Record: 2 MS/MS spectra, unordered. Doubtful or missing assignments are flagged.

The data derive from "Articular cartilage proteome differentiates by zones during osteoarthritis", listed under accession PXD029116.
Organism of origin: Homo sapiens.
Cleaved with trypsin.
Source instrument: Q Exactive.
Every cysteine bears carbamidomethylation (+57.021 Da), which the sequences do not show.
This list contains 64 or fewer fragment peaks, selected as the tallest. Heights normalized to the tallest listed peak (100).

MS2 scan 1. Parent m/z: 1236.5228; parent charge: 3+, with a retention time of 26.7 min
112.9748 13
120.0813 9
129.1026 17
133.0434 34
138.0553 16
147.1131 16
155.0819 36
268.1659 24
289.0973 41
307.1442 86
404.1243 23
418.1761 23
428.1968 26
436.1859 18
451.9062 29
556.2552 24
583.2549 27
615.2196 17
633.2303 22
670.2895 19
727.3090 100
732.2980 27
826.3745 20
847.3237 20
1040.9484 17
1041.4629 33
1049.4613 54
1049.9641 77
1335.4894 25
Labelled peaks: no assignments
Proposed peptides: none found
Neutral mass: 3706.547 Da

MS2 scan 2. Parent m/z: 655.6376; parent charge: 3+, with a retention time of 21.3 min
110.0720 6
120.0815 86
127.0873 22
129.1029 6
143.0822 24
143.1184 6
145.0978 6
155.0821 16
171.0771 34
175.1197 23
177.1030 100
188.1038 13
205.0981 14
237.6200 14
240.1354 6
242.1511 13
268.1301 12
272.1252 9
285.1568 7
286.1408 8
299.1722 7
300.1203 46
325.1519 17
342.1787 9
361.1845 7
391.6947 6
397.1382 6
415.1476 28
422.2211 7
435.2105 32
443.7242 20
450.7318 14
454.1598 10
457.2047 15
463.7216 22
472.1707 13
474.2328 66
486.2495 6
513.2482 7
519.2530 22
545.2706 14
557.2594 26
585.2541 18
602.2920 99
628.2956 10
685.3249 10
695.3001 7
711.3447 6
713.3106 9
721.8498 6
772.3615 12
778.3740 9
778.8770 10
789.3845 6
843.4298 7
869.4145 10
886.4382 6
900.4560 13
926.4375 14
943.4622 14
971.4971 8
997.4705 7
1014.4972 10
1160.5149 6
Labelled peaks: no assignments
Proposed peptides: no peptide assigned
Neutral mass: 1963.891 Da